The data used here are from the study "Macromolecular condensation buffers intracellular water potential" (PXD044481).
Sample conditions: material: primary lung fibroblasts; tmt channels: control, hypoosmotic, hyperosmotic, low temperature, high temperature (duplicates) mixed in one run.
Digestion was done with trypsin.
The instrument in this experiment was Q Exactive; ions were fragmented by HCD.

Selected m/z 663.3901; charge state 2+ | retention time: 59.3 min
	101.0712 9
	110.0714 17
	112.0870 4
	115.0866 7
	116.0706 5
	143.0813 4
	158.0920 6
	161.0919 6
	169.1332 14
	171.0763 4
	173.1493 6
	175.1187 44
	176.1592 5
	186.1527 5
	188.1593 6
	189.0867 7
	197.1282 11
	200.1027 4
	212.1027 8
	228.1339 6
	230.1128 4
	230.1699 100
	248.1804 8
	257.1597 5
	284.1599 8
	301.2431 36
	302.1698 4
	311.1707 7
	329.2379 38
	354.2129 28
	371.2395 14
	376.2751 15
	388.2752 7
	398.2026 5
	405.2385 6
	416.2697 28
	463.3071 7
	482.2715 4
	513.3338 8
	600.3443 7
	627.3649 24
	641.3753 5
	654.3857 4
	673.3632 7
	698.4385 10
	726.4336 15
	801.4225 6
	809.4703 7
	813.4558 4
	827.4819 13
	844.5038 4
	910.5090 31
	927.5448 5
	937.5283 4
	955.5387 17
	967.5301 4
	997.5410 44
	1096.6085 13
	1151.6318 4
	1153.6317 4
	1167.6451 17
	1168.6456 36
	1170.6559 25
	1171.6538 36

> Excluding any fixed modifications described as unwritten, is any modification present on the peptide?
Yes: a TMT 6/10/11-plex tag on the N-terminus.

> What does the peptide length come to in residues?
Its length is 10 residues.

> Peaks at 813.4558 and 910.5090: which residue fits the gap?
Difference 97.0532, in line with proline (P) (residue mass 97.0528).

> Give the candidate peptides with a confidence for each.
[TMT6plex]-VSPNVTQPVR
P(correct): 99%

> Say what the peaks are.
[(175.1187, "y1"), (371.2395, "y3"), (600.3443, "y5"), (813.4558, "y7"), (910.5090, "y8"), (997.5410, "y9"), (329.2379, "b1"), (416.2697, "b2"), (627.3649, "b4"), (726.4336, "b5"), (827.4819, "b6"), (955.5387, "b7"), (158.0920, "y1-NH3"), (257.1597, "y2-NH3"), (354.2129, "y3-NH3"), (482.2715, "y4-NH3"), (809.4703, "b6-H2O"), (937.5283, "b7-H2O"), (301.2431, "a1"), (388.2752, "a2"), (698.4385, "a5"), (927.5448, "a7"), (654.3857, "prec-H2O²⁺"), (169.1332, "internal PV-CO"), (197.1282, "internal PV"), (212.1027, "internal PN"), (230.1128, "internal TQ"), (311.1707, "internal PNV"), (398.2026, "internal SPNV"), (101.0712, "immonium Q"), (112.0870, "immonium R-NH3"), (230.1699, "tag ion")]

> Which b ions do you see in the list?
b1, b2, b4, b5, b6 and b7.

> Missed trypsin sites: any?
There are none.

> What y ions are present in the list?
y1, y3, y5, y7, y8 and y9.

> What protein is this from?
Polynucleotide 5'-hydroxyl-kinase NOL9 (Nol9, Q3TZX8), residues 127 to 136.